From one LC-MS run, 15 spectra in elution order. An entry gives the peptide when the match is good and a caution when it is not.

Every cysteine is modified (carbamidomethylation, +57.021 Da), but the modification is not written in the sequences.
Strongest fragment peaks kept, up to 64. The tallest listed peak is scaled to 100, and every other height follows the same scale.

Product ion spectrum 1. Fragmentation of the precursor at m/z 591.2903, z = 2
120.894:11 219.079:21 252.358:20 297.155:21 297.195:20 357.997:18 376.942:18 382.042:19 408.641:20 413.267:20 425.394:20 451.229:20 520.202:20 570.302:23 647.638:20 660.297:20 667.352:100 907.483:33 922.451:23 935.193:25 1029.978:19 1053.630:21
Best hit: M[+15.9949]AGPAAPPGGSPR
Conf.: 90%
Modifications: oxidation on M1
Neutral mass: 1180.566 Da
Order not fixed by the main ion series: M1-A2, G3-A6, P8-R13
Marked peaks:
120.894:11[?] 219.079:21[b2] 252.358:20[?] 297.155:21[AGPA internal] 297.195:20[?] 357.997:18[?] 376.942:18[?] 382.042:19[?] 408.641:20[?] 413.267:20[?] 425.394:20[?] 451.229:20[b6-CH4SO] 520.202:20[?] 570.302:23[y6] 647.638:20[?] 660.297:20[?] 667.352:100[y7] 907.483:33[?] 922.451:23[?] 935.193:25[?] 1029.978:19[?] 1053.630:21[?]

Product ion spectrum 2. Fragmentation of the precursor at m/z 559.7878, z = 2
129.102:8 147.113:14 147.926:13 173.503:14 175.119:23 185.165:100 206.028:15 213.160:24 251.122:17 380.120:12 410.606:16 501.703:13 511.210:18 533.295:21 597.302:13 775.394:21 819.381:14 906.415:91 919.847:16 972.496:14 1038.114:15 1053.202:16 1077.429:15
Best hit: IVSGNDLDASK
Conf.: 90%
Modifications: none
Neutral mass: 1117.561 Da
Order not fixed by the main ion series: I1-V2, G4-D6, L7-S10
Marked peaks:
129.102:8[y1-H2O] 147.113:14[y1] 147.926:13[?] 173.503:14[?] 175.119:23[?] 185.165:100[a2] 206.028:15[?] 213.160:24[b2] 251.122:17[?] 380.120:12[?] 410.606:16[?] 501.703:13[?] 511.210:18[?] 533.295:21[y5] 597.302:13[?] 775.394:21[?] 819.381:14[y8] 906.415:91[y9] 919.847:16[?] 972.496:14[?] 1038.114:15[?] 1053.202:16[?] 1077.429:15[?]

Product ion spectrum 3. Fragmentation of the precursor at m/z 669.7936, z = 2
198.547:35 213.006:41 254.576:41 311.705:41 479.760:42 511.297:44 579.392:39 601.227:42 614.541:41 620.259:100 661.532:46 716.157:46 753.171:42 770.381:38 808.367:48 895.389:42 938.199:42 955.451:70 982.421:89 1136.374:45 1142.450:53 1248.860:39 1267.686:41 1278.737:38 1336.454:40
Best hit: VPCSSLCADSSR
Conf.: 90%
Modifications: only the fixed ones
Neutral mass: 1337.573 Da
Order not fixed by the main ion series: S5-R12
Marked peaks:
198.547:35[?] 213.006:41[?] 254.576:41[?] 311.705:41[?] 479.760:42[?] 511.297:44[?] 579.392:39[?] 601.227:42[?] 614.541:41[?] 620.259:100[y11^2] 661.532:46[?] 716.157:46[?] 753.171:42[?] 770.381:38[?] 808.367:48[?] 895.389:42[y8] 938.199:42[?] 955.451:70[?] 982.421:89[y9] 1136.374:45[?] 1142.450:53[y10] 1248.860:39[?] 1267.686:41[?] 1278.737:38[?] 1336.454:40[?]

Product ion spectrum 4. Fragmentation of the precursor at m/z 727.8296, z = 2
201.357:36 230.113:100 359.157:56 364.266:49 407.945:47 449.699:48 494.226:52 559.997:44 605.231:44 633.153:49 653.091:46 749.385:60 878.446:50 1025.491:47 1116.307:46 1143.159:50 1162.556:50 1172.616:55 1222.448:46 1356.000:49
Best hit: TQEAM[+15.9949]EAALAM[+15.9949]EK
Conf.: 90%
Modifications: oxidation on M5 and oxidation on M11
Neutral mass: 1453.645 Da
Order not fixed by the main ion series: T1-Q2, A4-E6, A7-L9, A10-K13
Marked peaks:
201.357:36[?] 230.113:100[b2] 359.157:56[b3] 364.266:49[?] 407.945:47[?] 449.699:48[?] 494.226:52[y4] 559.997:44[?] 605.231:44[?] 633.153:49[?] 653.091:46[?] 749.385:60[y7] 878.446:50[?] 1025.491:47[?] 1116.307:46[?] 1143.159:50[?] 1162.556:50[?] 1172.616:55[?] 1222.448:46[?] 1356.000:49[?]

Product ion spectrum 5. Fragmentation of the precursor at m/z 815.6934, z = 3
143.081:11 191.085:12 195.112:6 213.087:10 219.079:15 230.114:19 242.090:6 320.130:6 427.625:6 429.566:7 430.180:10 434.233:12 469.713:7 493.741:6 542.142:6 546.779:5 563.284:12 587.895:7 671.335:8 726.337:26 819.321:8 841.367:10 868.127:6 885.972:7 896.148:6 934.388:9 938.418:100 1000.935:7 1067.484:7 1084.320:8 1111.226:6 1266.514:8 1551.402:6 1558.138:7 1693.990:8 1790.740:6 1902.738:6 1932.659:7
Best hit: SMTQLQGKEDCTQPDYEATSR
Conf.: 90%
Modifications: only the fixed ones
Neutral mass: 2444.058 Da
Order not fixed by the main ion series: S1-M2, Q4-Q13, A18-R21
Marked peaks:
143.081:11[?] 191.085:12[a2] 195.112:6[?] 213.087:10[PD internal] 219.079:15[b2] 230.114:19[TQ internal] 242.090:6[?] 320.130:6[b3] 427.625:6[?] 429.566:7[?] 430.180:10[b4-H2O] 434.233:12[y4] 469.713:7[y8^2] 493.741:6[b9-NH3^2] 542.142:6[?] 546.779:5[?] 563.284:12[y5] 587.895:7[?] 671.335:8[?] 726.337:26[y6] 819.321:8[?] 841.367:10[y7] 868.127:6[?] 885.972:7[?] 896.148:6[?] 934.388:9[y16-NH3^2] 938.418:100[y8] 1000.935:7[?] 1067.484:7[?] 1084.320:8[?] 1111.226:6[?] 1266.514:8[?] 1551.402:6[?] 1558.138:7[?] 1693.990:8[?] 1790.740:6[?] 1902.738:6[?] 1932.659:7[?]

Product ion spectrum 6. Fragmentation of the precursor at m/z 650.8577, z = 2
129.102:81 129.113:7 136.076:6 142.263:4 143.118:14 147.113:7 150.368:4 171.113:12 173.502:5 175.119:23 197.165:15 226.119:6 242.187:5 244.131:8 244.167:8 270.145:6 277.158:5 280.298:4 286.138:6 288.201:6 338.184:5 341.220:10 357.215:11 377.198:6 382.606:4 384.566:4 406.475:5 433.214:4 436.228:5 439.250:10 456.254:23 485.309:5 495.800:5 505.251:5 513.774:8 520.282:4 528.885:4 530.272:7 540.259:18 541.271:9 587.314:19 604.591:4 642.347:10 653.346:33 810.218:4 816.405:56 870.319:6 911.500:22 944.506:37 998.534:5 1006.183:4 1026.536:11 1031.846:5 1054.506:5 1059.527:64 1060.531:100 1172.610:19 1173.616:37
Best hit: KIDKYLYAMR
Conf.: 99%
Modifications: none
Neutral mass: 1299.701 Da
Order not fixed by the main ion series: A8-M9
Marked peaks:
129.102:81[?] 129.113:7[immonium R] 136.076:6[immonium Y] 142.263:4[?] 143.118:14[?] 147.113:7[?] 150.368:4[?] 171.113:12[?] 173.502:5[?] 175.119:23[y1] 197.165:15[?] 226.119:6[?] 242.187:5[b2] 244.131:8[?] 244.167:8[?] 270.145:6[?] 277.158:5[?] 280.298:4[?] 286.138:6[?] 288.201:6[?] 338.184:5[?] 341.220:10[?] 357.215:11[b3] 377.198:6[y3] 382.606:4[?] 384.566:4[?] 406.475:5[?] 433.214:4[?] 436.228:5[?] 439.250:10[?] 456.254:23[?] 485.309:5[b4] 495.800:5[?] 505.251:5[?] 513.774:8[?] 520.282:4[?] 528.885:4[?] 530.272:7[y8^2] 540.259:18[y4] 541.271:9[?] 587.314:19[?] 604.591:4[?] 642.347:10[precursor-NH3^2] 653.346:33[y5] 810.218:4[?] 816.405:56[y6] 870.319:6[?] 911.500:22[?] 944.506:37[y7] 998.534:5[?] 1006.183:4[?] 1026.536:11[?] 1031.846:5[?] 1054.506:5[?] 1059.527:64[y8] 1060.531:100[?] 1172.610:19[y9] 1173.616:37[?]

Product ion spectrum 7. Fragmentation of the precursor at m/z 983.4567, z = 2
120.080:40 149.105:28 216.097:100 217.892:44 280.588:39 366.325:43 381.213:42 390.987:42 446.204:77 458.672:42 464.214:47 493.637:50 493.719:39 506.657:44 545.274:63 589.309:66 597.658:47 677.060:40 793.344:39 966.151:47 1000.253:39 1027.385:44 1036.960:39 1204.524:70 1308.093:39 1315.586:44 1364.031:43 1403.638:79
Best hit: NTFTVAQSEHFDAHYAK
Conf.: 90%
Modifications: none
Neutral mass: 1964.899 Da
Order not fixed by the main ion series: N1-T2, F3-T4, A6-Q7, S8-D12, A13-H14, Y15-K17
Marked peaks:
120.080:40[immonium F] 149.105:28[?] 216.097:100[b2] 217.892:44[?] 280.588:39[?] 366.325:43[?] 381.213:42[y3] 390.987:42[?] 446.204:77[b4-H2O] 458.672:42[?] 464.214:47[b4] 493.637:50[?] 493.719:39[?] 506.657:44[?] 545.274:63[b5-H2O] 589.309:66[y5] 597.658:47[?] 677.060:40[?] 793.344:39[b14^2] 966.151:47[?] 1000.253:39[?] 1027.385:44[?] 1036.960:39[?] 1204.524:70[y10] 1308.093:39[?] 1315.586:44[y11-NH3] 1364.031:43[?] 1403.638:79[y12]

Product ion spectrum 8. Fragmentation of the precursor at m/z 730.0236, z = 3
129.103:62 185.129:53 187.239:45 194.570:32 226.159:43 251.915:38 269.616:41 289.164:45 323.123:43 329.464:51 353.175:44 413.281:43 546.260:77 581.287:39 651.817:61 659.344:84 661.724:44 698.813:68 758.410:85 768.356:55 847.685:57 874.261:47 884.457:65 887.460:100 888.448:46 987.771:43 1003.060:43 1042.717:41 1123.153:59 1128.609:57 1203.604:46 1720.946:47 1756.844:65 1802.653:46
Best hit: MTTSPPKDSDQLEVIQENR
Conf.: 90%
Modifications: none
Neutral mass: 2187.049 Da
Order not fixed by the main ion series: M1-S4, P5-D10, Q11-L12, Q16-E17, N18-R19
Marked peaks:
129.103:62[?] 185.129:53[?] 187.239:45[?] 194.570:32[?] 226.159:43[?] 251.915:38[?] 269.616:41[?] 289.164:45[y2] 323.123:43[?] 329.464:51[?] 353.175:44[?] 413.281:43[?] 546.260:77[y4] 581.287:39[?] 651.817:61[?] 659.344:84[y5] 661.724:44[?] 698.813:68[?] 758.410:85[y6] 768.356:55[?] 847.685:57[?] 874.261:47[?] 884.457:65[y15^2] 887.460:100[y7] 888.448:46[?] 987.771:43[?] 1003.060:43[?] 1042.717:41[?] 1123.153:59[?] 1128.609:57[y9] 1203.604:46[?] 1720.946:47[?] 1756.844:65[?] 1802.653:46[?]

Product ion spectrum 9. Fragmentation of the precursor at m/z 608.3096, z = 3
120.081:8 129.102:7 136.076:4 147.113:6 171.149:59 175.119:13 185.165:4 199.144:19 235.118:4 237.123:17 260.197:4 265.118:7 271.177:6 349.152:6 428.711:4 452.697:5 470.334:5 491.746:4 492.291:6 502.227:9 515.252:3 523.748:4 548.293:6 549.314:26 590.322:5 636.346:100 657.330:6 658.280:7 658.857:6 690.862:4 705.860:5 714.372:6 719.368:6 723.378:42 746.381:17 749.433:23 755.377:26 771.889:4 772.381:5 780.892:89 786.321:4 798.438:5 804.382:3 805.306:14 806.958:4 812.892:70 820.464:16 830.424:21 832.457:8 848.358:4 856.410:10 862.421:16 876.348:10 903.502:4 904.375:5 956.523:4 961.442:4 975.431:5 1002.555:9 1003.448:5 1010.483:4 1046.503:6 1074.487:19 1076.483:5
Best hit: VVDEREQM[+15.9949]AISGGFIR
Conf.: 99%
Modifications: oxidation on M8
Neutral mass: 1821.907 Da
Order not fixed by the main ion series: R5-Q7, G13-I15
Marked peaks:
120.081:8[immonium F] 129.102:7[?] 136.076:4[?] 147.113:6[?] 171.149:59[a2] 175.119:13[y1] 185.165:4[?] 199.144:19[b2] 235.118:4[?] 237.123:17[?] 260.197:4[?] 265.118:7[?] 271.177:6[y2-NH3] 349.152:6[SGGF internal] 428.711:4[b7^2] 452.697:5[?] 470.334:5[?] 491.746:4[?] 492.291:6[y4] 502.227:9[b8^2] 515.252:3[?] 523.748:4[?] 548.293:6[?] 549.314:26[y5] 590.322:5[?] 636.346:100[y6] 657.330:6[?] 658.280:7[?] 658.857:6[y12-CH4SO^2] 690.862:4[y12^2] 705.860:5[?] 714.372:6[?] 719.368:6[?] 723.378:42[y13-CH4SO^2] 746.381:17[y13-H2O^2] 749.433:23[y7] 755.377:26[y13^2] 771.889:4[?] 772.381:5[?] 780.892:89[y14-CH4SO^2] 786.321:4[?] 798.438:5[?] 804.382:3[y14-NH3^2] 805.306:14[?] 806.958:4[?] 812.892:70[y14^2] 820.464:16[y8] 830.424:21[y15-CH4SO^2] 832.457:8[?] 848.358:4[?] 856.410:10[b7] 862.421:16[y15^2] 876.348:10[?] 903.502:4[y9-CH4SO] 904.375:5[?] 956.523:4[?] 961.442:4[?] 975.431:5[?] 1002.555:9[?] 1003.448:5[b8] 1010.483:4[b9-CH4SO] 1046.503:6[?] 1074.487:19[b9] 1076.483:5[?]

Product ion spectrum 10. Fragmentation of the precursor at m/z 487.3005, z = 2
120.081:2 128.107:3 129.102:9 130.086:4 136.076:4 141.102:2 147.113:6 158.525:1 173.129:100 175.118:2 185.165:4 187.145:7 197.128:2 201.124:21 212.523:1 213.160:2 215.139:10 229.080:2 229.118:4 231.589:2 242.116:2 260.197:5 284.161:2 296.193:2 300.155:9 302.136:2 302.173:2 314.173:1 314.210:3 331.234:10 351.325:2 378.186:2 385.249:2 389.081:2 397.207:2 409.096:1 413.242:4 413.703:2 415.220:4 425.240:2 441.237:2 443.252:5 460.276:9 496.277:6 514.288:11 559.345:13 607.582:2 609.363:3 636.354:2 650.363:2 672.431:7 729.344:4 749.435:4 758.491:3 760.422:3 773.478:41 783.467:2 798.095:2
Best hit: TVTLVEAIK
Conf.: 99%
Modifications: none
Neutral mass: 972.586 Da
Order not fixed by the main ion series: T1-V2
Marked peaks:
120.081:2[?] 128.107:3[?] 129.102:9[y1-H2O] 130.086:4[y1-NH3] 136.076:4[?] 141.102:2[?] 147.113:6[y1] 158.525:1[?] 173.129:100[a2] 175.118:2[?] 185.165:4[LV-CO internal] 187.145:7[TL-CO internal] 197.128:2[TL-H2O internal] 201.124:21[b2] 212.523:1[?] 213.160:2[LV internal] 215.139:10[TL internal] 229.080:2[?] 229.118:4[VE internal] 231.589:2[?] 242.116:2[?] 260.197:5[y2] 284.161:2[b3-H2O] 296.193:2[?] 300.155:9[VEA internal] 302.136:2[?] 302.173:2[b3] 314.173:1[EAI internal] 314.210:3[y3-NH3] 331.234:10[y3] 351.325:2[?] 378.186:2[?] 385.249:2[?] 389.081:2[?] 397.207:2[?] 409.096:1[?] 413.242:4[LVEA internal] 413.703:2[?] 415.220:4[?] 425.240:2[?] 441.237:2[?] 443.252:5[y4-NH3] 460.276:9[y4] 496.277:6[?] 514.288:11[?] 559.345:13[y5] 607.582:2[?] 609.363:3[?] 636.354:2[?] 650.363:2[?] 672.431:7[y6] 729.344:4[?] 749.435:4[?] 758.491:3[?] 760.422:3[?] 773.478:41[y7] 783.467:2[?] 798.095:2[?]

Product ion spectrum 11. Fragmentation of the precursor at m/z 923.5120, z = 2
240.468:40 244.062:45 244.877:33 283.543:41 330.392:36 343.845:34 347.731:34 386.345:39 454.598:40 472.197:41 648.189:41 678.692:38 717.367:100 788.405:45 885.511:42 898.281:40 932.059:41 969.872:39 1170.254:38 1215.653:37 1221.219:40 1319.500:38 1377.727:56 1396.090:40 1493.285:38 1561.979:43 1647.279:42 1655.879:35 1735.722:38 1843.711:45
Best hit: LVQKYEIALAPGMGEVK
Conf.: 60%
Close rivals: anything else - 40%
Neutral mass: 1845.009 Da
Marked peaks:
240.468:40[?] 244.062:45[?] 244.877:33[?] 283.543:41[?] 330.392:36[?] 343.845:34[?] 347.731:34[?] 386.345:39[?] 454.598:40[?] 472.197:41[?] 648.189:41[?] 678.692:38[?] 717.367:100[y7] 788.405:45[y8] 885.511:42[?] 898.281:40[?] 932.059:41[?] 969.872:39[?] 1170.254:38[?] 1215.653:37[?] 1221.219:40[?] 1319.500:38[?] 1377.727:56[y13] 1396.090:40[?] 1493.285:38[?] 1561.979:43[?] 1647.279:42[?] 1655.879:35[?] 1735.722:38[?] 1843.711:45[?]

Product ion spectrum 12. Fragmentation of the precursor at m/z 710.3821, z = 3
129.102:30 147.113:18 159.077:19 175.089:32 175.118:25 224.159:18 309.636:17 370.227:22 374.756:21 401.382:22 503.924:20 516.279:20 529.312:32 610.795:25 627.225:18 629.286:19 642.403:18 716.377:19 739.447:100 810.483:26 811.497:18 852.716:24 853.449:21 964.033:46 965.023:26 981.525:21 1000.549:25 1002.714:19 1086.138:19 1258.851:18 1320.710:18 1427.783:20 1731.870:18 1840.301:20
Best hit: MASGSWRPFVTVAPLGSPLR
Conf.: 90%
Modifications: none
Neutral mass: 2128.124 Da
Order not fixed by the main ion series: M1-A2, S3-T11, G16-L19
Marked peaks:
129.102:30[?] 147.113:18[?] 159.077:19[?] 175.089:32[a2] 175.118:25[y1] 224.159:18[?] 309.636:17[?] 370.227:22[y7^2] 374.756:21[?] 401.382:22[?] 503.924:20[?] 516.279:20[?] 529.312:32[y5] 610.795:25[b11^2] 627.225:18[?] 629.286:19[?] 642.403:18[y6] 716.377:19[?] 739.447:100[y7] 810.483:26[y8] 811.497:18[?] 852.716:24[?] 853.449:21[?] 964.033:46[y18^2] 965.023:26[?] 981.525:21[?] 1000.549:25[?] 1002.714:19[?] 1086.138:19[?] 1258.851:18[?] 1320.710:18[?] 1427.783:20[?] 1731.870:18[?] 1840.301:20[?]

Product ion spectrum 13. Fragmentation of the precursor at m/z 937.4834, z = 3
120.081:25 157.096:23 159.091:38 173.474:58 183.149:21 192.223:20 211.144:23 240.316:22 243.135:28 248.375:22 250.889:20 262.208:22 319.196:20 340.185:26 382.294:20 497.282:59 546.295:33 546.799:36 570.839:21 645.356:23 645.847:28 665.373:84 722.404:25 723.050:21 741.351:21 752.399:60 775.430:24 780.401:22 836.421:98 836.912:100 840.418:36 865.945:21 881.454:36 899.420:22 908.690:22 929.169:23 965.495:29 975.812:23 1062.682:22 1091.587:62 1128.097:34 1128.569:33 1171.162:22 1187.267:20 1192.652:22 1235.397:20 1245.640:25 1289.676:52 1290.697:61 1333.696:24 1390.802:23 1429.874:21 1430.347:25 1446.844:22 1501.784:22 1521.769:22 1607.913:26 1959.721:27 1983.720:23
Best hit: VQSPAVEEPSWTPLPTPLESPAPPAGR
Conf.: 90%
Modifications: none
Neutral mass: 2809.428 Da
Order not fixed by the main ion series: V1-E8, P9-L14, P17-L18, P21-A22, P23-R27
Marked peaks:
120.081:25[?] 157.096:23[?] 159.091:38[immonium W] 173.474:58[?] 183.149:21[?] 192.223:20[?] 211.144:23[?] 240.316:22[?] 243.135:28[?] 248.375:22[?] 250.889:20[?] 262.208:22[?] 319.196:20[?] 340.185:26[PLE internal] 382.294:20[?] 497.282:59[y5] 546.295:33[y11^2] 546.799:36[y11^2 13C] 570.839:21[?] 645.356:23[y13^2] 645.847:28[?] 665.373:84[y7] 722.404:25[?] 723.050:21[?] 741.351:21[?] 752.399:60[y8] 775.430:24[?] 780.401:22[?] 836.421:98[?] 836.912:100[?] 840.418:36[b8] 865.945:21[?] 881.454:36[y9] 899.420:22[?] 908.690:22[?] 929.169:23[?] 965.495:29[?] 975.812:23[?] 1062.682:22[?] 1091.587:62[y11] 1128.097:34[?] 1128.569:33[?] 1171.162:22[?] 1187.267:20[?] 1192.652:22[y12] 1235.397:20[?] 1245.640:25[?] 1289.676:52[y13] 1290.697:61[?] 1333.696:24[?] 1390.802:23[?] 1429.874:21[?] 1430.347:25[?] 1446.844:22[?] 1501.784:22[?] 1521.769:22[b14] 1607.913:26[?] 1959.721:27[?] 1983.720:23[?]

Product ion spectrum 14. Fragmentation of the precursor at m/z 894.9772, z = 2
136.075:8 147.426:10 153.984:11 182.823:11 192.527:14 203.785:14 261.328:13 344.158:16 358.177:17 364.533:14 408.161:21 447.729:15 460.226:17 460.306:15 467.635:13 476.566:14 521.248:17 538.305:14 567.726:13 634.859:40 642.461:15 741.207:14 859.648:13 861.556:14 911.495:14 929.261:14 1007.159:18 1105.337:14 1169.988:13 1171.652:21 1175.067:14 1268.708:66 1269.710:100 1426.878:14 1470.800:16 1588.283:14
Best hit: YPM[+15.9949]IPPAQLFQLQAR
Conf.: 60%
Close rivals: anything else - 40%
Neutral mass: 1787.940 Da
Marked peaks:
136.075:8[immonium Y] 147.426:10[?] 153.984:11[?] 182.823:11[?] 192.527:14[?] 203.785:14[?] 261.328:13[?] 344.158:16[b3-CH4SO] 358.177:17[PM[+15.9949]I internal] 364.533:14[?] 408.161:21[b3] 447.729:15[?] 460.226:17[?] 460.306:15[?] 467.635:13[?] 476.566:14[?] 521.248:17[b4] 538.305:14[?] 567.726:13[?] 634.859:40[y11^2] 642.461:15[?] 741.207:14[?] 859.648:13[?] 861.556:14[?] 911.495:14[?] 929.261:14[?] 1007.159:18[?] 1105.337:14[?] 1169.988:13[?] 1171.652:21[y10] 1175.067:14[?] 1268.708:66[y11] 1269.710:100[y11 13C] 1426.878:14[?] 1470.800:16[?] 1588.283:14[?]

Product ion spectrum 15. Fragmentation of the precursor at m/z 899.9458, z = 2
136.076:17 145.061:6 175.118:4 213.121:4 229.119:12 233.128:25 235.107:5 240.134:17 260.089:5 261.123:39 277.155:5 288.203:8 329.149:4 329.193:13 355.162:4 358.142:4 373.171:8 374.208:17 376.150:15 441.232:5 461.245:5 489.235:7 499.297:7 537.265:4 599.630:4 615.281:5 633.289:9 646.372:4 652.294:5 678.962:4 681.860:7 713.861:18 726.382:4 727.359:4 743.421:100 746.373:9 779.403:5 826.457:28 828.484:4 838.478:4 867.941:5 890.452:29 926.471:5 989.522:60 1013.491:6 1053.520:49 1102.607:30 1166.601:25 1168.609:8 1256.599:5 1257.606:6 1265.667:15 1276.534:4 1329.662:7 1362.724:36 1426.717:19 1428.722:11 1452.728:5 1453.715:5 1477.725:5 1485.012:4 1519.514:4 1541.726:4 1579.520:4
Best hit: GSIDPYLYM[+15.9949]PFGIGPR
Conf.: 99%
Modifications: oxidation on M9
Neutral mass: 1797.877 Da
Order not fixed by the main ion series: G1-S2, G12-I13, G14-P15
Marked peaks:
136.076:17[immonium Y] 145.061:6[b2] 175.118:4[y1] 213.121:4[?] 229.119:12[ID internal] 233.128:25[PY-CO internal] 235.107:5[?] 240.134:17[b3-H2O] 260.089:5[?] 261.123:39[PY internal] 277.155:5[YL internal] 288.203:8[?] 329.149:4[?] 329.193:13[y3] 355.162:4[b4-H2O] 358.142:4[?] 373.171:8[b4] 374.208:17[PYL internal] 376.150:15[DPY internal] 441.232:5[?] 461.245:5[?] 489.235:7[IDPY internal] 499.297:7[y5] 537.265:4[?] 599.630:4[?] 615.281:5[b6-H2O] 633.289:9[b6] 646.372:4[y6] 652.294:5[?] 678.962:4[?] 681.860:7[y12-CH4SO^2] 713.861:18[y12^2] 726.382:4[y7-NH3] 727.359:4[?] 743.421:100[y7] 746.373:9[b7] 779.403:5[?] 826.457:28[y8-CH4SO] 828.484:4[?] 838.478:4[?] 867.941:5[precursor-CH4SO^2] 890.452:29[y8] 926.471:5[?] 989.522:60[y9-CH4SO] 1013.491:6[?] 1053.520:49[y9] 1102.607:30[y10-CH4SO] 1166.601:25[y10] 1168.609:8[?] 1256.599:5[?] 1257.606:6[?] 1265.667:15[y11-CH4SO] 1276.534:4[?] 1329.662:7[y11] 1362.724:36[y12-CH4SO] 1426.717:19[y12] 1428.722:11[?] 1452.728:5[?] 1453.715:5[?] 1477.725:5[?] 1485.012:4[?] 1519.514:4[?] 1541.726:4[y13] 1579.520:4[?]

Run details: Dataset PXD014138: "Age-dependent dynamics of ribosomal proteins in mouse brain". Sampled organism(s): Mus musculus. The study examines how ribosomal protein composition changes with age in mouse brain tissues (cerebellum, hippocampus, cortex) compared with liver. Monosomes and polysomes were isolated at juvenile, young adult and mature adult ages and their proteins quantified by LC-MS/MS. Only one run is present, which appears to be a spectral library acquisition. The sample: strain: CD-1 IGS. The protease used was trypsin. For these measurements the instrument was Orbitrap Fusion.